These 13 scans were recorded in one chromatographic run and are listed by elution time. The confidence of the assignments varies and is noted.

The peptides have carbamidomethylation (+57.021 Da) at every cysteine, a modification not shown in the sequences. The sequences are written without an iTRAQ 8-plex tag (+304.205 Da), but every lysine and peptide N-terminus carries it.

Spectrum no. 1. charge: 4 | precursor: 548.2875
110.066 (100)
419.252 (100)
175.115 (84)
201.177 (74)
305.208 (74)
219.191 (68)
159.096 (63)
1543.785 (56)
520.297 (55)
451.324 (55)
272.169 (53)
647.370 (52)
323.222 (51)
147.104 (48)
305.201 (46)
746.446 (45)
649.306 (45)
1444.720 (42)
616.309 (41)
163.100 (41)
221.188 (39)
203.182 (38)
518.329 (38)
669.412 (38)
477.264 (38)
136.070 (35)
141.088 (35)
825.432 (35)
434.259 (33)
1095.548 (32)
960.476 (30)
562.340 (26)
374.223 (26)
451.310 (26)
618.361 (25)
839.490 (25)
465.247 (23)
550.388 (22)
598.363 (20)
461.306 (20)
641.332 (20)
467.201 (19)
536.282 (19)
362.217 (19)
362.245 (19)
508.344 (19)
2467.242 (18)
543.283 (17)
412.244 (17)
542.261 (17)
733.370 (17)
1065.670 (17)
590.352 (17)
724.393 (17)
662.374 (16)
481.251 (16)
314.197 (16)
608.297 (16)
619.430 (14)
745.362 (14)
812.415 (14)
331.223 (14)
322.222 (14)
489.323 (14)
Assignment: NEVVFAEHGAVATDDRR
ID confidence: 0.85
Not ruled out: something unlisted (prob. 0.15)
Intensity explained: 21%; Cleavages seen: 7 of 16; Residues whose order the peaks leave open: E2-V3, A6-H8, G9-V11, A12-D15
Fragment ions:
mz,ion
331.223,y(2)
733.370,y(6)
960.476,y(9)
649.306,y(12)(2+)
1444.720,y(13)
1543.785,y(14)
419.252,b(1)
647.370,b(3)
746.446,b(4)
314.197,y(2)-NH3
520.297,a(2)

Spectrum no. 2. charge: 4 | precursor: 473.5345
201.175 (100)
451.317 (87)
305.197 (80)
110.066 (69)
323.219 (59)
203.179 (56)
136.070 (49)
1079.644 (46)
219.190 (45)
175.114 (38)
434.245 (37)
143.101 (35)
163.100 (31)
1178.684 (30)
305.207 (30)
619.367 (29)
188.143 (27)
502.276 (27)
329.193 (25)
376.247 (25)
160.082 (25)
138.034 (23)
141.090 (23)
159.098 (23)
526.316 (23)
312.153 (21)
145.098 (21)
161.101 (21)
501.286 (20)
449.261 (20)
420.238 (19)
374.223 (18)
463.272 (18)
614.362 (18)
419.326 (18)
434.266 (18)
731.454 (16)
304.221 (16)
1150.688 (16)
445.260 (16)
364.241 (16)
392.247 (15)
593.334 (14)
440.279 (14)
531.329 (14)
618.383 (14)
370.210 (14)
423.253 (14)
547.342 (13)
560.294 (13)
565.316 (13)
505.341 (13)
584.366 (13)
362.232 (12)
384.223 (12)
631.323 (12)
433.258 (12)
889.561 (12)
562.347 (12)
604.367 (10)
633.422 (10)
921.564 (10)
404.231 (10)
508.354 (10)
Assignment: ELAARPHVVIATPGR
ID confidence: 0.90
Intensity explained: 13%; Cleavages seen: 9 of 14; Residues whose order the peaks leave open: E1-L2, A4-R5, P6-H7, P13-R15
Fragment ions:
mz,ion
329.193,y(3)
501.286,y(5)
614.362,y(6)
547.342,b(2)
618.383,b(3)
423.253,b(5)(2+)
1079.644,b(7)
1178.684,b(8)
731.454,b(11)(2+)
463.272,b(6)-NH3(2+)

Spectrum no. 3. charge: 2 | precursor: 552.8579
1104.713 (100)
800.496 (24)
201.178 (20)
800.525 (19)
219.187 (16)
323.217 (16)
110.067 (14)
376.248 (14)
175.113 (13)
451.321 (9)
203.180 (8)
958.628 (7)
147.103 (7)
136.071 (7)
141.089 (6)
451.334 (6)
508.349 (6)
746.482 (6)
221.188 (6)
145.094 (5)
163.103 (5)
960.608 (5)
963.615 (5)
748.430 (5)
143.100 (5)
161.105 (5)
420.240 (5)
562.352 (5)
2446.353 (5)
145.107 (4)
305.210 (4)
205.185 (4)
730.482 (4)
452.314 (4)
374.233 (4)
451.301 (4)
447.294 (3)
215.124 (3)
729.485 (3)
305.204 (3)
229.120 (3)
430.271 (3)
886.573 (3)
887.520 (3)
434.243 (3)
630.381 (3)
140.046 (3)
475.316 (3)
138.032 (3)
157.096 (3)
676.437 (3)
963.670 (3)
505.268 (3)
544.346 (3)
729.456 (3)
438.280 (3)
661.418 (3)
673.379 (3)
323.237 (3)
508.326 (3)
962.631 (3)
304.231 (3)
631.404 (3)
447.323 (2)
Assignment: AVSLAIAR
ID confidence: 0.80
Not ruled out: AVSLALAR (prob. 0.10)
Fragment ions, taking the likeliest candidate:
mz,ion
430.271,y(4)
630.381,y(6)
729.456,y(7)
376.248,b(1)
475.316,b(2)
562.352,b(3)
746.482,b(5)
447.323,a(2)
544.346,precursor-NH3(2+)
305.210,whole tag

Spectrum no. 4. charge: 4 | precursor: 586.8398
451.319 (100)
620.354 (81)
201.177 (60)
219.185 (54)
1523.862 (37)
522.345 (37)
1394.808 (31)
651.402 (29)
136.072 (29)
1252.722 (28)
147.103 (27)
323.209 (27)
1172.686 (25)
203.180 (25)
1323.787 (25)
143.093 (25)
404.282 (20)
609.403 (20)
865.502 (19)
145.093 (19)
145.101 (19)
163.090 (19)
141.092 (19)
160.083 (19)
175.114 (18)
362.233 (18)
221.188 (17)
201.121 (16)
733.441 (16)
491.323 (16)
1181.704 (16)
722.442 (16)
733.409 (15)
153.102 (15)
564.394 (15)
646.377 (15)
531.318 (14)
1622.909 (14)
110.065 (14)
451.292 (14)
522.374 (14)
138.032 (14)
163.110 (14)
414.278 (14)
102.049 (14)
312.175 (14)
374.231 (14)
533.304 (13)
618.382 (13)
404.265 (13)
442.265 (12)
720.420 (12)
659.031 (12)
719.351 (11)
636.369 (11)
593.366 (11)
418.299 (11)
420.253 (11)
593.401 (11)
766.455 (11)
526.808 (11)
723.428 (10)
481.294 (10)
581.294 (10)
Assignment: VSKEEAAAEVEAAK
ID confidence: 0.99
Intensity explained: 28%; Cleavages seen: 11 of 13; Residues whose order the peaks leave open: K3-E5
Fragment ions:
mz,ion
451.319,y(1)
522.345,y(2)
593.401,y(3)
722.442,y(4)
404.282,b(1)
491.323,b(2)
1181.704,b(5)
1252.722,b(6)
1323.787,b(7)
1394.808,b(8)
1523.862,b(9)
1622.909,b(10)
1172.686,precursor(2+)

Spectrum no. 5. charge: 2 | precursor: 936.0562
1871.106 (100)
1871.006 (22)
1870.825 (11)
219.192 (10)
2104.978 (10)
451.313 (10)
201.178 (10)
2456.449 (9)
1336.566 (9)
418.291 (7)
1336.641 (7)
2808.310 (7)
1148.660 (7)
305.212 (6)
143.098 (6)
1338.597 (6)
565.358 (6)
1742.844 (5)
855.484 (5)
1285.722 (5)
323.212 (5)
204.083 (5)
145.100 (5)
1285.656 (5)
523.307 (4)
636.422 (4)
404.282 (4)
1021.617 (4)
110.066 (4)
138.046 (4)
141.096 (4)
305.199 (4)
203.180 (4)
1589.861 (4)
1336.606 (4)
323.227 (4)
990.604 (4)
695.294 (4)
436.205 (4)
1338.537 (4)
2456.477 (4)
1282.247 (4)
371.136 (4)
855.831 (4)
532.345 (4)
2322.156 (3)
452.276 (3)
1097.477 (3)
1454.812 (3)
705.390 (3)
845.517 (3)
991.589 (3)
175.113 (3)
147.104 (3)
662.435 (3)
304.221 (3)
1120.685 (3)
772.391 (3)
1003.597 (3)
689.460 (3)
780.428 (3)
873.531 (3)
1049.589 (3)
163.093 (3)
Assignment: FAISVTATNPNK
ID confidence: 0.90
Intensity explained: 9%; Cleavages seen: 6 of 11; Residues whose order the peaks leave open: I3-S4, T6-P10
Fragment ions:
mz,ion
451.313,y(1)
565.358,y(2)
1049.589,y(7)
1148.660,y(8)
452.276,b(1)
523.307,b(2)
305.212,whole tag

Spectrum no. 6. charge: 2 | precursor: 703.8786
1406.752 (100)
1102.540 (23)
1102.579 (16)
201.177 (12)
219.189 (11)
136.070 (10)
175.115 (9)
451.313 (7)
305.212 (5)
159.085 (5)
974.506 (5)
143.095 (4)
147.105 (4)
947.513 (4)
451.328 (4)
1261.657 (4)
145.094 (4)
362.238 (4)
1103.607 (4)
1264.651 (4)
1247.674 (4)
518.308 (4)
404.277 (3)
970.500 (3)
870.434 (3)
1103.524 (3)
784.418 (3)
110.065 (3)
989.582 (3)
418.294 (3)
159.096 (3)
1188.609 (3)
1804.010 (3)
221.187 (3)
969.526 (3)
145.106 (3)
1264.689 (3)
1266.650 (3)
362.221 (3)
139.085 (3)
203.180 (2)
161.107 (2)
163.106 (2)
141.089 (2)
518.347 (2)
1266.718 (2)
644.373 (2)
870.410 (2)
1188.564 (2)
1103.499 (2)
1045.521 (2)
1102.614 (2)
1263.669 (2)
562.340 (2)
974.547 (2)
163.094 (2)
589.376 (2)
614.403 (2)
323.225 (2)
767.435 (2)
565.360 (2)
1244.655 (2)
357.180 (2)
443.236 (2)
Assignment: GASYTYWVR
ID confidence: 0.90
Intensity explained: 5%; Cleavages seen: 2 of 8; Residues whose order the peaks leave open: A2-T5, Y6-R9
Fragment ions:
mz,ion
1045.521,y(8)
362.238,b(1)
784.418,b(5)
443.236,y(3)-NH3
870.410,y(6)-NH3
305.212,whole tag

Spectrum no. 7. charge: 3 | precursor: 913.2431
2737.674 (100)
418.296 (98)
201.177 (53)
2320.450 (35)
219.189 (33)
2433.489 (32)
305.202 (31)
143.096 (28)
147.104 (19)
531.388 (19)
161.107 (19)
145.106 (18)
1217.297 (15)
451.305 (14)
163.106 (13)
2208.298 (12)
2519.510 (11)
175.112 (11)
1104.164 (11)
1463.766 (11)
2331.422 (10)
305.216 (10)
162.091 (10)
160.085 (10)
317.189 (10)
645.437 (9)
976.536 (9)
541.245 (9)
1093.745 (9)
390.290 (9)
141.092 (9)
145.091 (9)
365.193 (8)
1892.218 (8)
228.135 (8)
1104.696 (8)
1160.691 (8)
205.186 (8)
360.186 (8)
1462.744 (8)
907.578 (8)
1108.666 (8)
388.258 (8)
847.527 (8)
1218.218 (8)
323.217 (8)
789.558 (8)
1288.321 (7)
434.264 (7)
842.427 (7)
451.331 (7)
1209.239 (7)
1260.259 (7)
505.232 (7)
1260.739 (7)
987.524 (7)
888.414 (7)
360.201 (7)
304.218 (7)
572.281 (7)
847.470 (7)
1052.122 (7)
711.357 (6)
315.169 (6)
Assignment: IINSDEVQSVVRPIKK
ID confidence: 0.90
Intensity explained: 28%; Cleavages seen: 5 of 15; Residues whose order the peaks leave open: N3-D5, V7-R12, P13-K16
Fragment ions:
mz,ion
1093.745,y(4)
1104.164,y(14)(2+)
1160.691,y(15)(2+)
418.296,b(1)
531.388,b(2)
847.470,b(5)
976.536,b(6)
2737.674,precursor

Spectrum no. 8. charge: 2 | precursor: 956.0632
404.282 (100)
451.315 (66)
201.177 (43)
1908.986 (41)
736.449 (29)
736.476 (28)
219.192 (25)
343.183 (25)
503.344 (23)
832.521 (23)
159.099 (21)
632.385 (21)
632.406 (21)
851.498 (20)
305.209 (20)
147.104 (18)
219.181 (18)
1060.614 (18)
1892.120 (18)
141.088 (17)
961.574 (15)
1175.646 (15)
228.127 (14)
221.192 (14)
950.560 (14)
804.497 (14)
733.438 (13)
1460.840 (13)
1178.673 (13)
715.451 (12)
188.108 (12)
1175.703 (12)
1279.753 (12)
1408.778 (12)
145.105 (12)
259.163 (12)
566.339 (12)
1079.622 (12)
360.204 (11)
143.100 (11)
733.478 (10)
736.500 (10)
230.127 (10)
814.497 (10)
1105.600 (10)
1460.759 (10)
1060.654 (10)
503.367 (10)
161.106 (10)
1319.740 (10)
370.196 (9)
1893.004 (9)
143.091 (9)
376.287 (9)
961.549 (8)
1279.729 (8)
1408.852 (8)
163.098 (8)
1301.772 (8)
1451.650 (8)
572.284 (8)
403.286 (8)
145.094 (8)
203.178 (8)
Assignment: VVETVEVDGLDK
ID confidence: 0.99
Intensity explained: 37%; Cleavages seen: 10 of 11; Residues whose order the peaks leave open: G9-L10
Fragment ions:
mz,ion
451.315,y(1)
566.339,y(2)
736.449,y(4)
950.560,y(6)
1178.673,y(8)
1279.729,y(9)
404.282,b(1)
503.344,b(2)
632.385,b(3)
733.438,b(4)
832.521,b(5)
961.549,b(6)
1060.614,b(7)
1175.646,b(8)
1460.759,b(11)
814.497,b(5)-H2O
376.287,a(1)

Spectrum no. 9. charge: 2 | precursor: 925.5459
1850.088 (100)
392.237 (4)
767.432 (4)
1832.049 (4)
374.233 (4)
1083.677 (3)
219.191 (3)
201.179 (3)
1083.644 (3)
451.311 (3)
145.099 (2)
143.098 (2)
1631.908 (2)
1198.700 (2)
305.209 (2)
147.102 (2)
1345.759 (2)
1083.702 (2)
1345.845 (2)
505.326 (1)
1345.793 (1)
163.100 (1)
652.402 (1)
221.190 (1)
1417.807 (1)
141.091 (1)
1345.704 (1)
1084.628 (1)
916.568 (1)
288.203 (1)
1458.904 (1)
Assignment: SIFDFESIRK
ID confidence: 0.90
Intensity explained: 12%; Cleavages seen: 5 of 9; Residues whose order the peaks leave open: F5-R9
Fragment ions:
mz,ion
451.311,y(1)
1083.644,y(6)
1345.759,y(8)
392.237,b(1)
505.326,b(2)
652.402,b(3)
767.432,b(4)
305.209,whole tag

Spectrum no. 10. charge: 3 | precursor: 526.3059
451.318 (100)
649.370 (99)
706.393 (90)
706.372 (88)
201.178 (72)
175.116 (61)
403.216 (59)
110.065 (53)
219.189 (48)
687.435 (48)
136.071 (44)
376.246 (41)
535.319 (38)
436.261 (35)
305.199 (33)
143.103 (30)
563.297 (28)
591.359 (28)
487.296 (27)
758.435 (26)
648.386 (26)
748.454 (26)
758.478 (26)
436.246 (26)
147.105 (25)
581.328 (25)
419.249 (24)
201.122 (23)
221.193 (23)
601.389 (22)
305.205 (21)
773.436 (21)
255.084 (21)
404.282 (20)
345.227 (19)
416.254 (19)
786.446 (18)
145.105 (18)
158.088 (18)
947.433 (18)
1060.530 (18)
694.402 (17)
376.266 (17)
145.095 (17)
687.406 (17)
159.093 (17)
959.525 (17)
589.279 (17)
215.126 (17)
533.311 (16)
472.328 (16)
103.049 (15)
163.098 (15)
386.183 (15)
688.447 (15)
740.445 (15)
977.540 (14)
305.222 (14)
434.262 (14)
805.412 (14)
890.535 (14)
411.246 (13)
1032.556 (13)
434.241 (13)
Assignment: ASGADIASIAAGLR
ID confidence: 0.99
Intensity explained: 20%; Cleavages seen: 9 of 13; Residues whose order the peaks leave open: S2-D5, G12-L13
Fragment ions:
mz,ion
175.116,y(1)
345.227,y(3)
416.254,y(4)
487.296,y(5)
687.406,y(7)
758.435,y(8)
436.261,y(9)(2+)
376.246,b(1)
706.372,b(5)
977.540,b(8)
740.445,y(8)-H2O
959.525,b(8)-H2O

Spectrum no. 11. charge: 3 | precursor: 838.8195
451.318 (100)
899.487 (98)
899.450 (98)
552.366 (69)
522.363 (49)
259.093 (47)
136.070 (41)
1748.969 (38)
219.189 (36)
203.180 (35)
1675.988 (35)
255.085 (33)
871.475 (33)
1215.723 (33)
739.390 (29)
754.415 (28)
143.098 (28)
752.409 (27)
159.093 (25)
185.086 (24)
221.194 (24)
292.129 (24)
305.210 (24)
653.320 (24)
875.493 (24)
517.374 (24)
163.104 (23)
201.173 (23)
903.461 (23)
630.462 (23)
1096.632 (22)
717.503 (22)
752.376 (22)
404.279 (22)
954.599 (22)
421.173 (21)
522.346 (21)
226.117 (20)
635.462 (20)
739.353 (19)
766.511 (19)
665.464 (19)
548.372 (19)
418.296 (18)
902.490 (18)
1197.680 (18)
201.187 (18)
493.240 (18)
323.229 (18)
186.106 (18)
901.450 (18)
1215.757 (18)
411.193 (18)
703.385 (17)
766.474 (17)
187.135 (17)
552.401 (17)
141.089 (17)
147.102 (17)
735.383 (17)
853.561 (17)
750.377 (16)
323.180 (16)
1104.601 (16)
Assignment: VLLSGPAGSEIYQEMLAK
ID confidence: 0.90
Intensity explained: 27%; Cleavages seen: 9 of 17; Residues whose order the peaks leave open: G5-E10, I11-E14
Fragment ions:
mz,ion
451.318,y(1)
522.363,y(2)
635.462,y(3)
899.487,y(14)(2+)
404.279,b(1)
517.374,b(2)
630.462,b(3)
717.503,b(4)
1215.723,b(10)
1748.969,b(14)
853.561,b(6)-H2O
1197.680,b(10)-H2O
493.240,internal SEIY

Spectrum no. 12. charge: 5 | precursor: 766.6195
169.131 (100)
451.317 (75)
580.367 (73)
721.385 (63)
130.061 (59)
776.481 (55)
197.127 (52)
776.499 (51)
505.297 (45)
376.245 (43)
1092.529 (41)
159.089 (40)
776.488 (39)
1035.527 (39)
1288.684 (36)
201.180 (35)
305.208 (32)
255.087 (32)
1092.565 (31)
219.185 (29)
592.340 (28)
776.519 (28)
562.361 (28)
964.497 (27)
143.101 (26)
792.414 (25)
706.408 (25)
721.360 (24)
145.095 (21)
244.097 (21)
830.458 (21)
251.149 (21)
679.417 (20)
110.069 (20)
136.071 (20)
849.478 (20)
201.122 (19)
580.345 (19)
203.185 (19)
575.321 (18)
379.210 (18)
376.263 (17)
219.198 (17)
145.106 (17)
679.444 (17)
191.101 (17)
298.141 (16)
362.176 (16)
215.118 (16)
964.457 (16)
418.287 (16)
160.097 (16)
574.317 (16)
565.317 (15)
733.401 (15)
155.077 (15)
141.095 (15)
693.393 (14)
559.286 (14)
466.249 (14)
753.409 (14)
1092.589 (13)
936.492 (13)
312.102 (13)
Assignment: AESEAGDAGPVVTEVDIQHIVSSWTGIPVEK
ID confidence: 0.90
Intensity explained: 30%; Cleavages seen: 10 of 30; Residues whose order the peaks leave open: S3-E4, G6-D7, A8-G9, P10-I27
Fragment ions:
mz,ion
451.317,y(1)
580.367,y(2)
679.417,y(3)
776.481,y(4)
376.245,b(1)
505.297,b(2)
721.360,b(4)
792.414,b(5)
964.457,b(7)
1092.529,b(9)
562.361,y(2)-H2O
574.317,b(3)-H2O
379.210,internal IQH
110.069,imm H
159.089,imm W

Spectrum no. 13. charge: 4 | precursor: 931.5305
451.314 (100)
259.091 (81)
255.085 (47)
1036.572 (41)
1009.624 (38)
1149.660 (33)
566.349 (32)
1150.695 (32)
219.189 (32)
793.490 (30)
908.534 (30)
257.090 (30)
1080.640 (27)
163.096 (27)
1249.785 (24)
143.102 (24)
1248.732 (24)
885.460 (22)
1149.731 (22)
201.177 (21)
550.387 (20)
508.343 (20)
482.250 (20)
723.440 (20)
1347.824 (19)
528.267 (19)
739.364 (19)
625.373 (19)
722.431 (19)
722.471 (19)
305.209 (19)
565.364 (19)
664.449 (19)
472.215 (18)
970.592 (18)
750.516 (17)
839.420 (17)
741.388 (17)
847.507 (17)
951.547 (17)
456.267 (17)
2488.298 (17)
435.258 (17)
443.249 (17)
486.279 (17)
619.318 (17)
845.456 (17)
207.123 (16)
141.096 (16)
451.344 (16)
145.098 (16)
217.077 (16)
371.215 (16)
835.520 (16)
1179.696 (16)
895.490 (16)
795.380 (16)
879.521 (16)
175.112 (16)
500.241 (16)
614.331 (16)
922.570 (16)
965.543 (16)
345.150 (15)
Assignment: LFVENGALVVITDVNDELGLQVASSIGVDK
ID confidence: 0.90
Intensity explained: 18%; Cleavages seen: 8 of 29; Residues whose order the peaks leave open: L1-F2, V3-E4, N5-Q21, A23-S25, G27-V28
Fragment ions:
mz,ion
451.314,y(1)
566.349,y(2)
722.431,y(4)
835.520,y(5)
1080.640,y(8)
1179.696,y(9)
565.364,b(2)
793.490,b(4)

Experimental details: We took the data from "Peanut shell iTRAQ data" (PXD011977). Organism: Arachis hypogaea. Recorded for this sample: run type: fraction series; material: shell; extract: high-pH reversed-phase peptide fraction; itraq channels: mixed treatment conditions. Cleavage enzyme: trypsin. The experiment used TripleTOF 5600 as its mass spectrometer.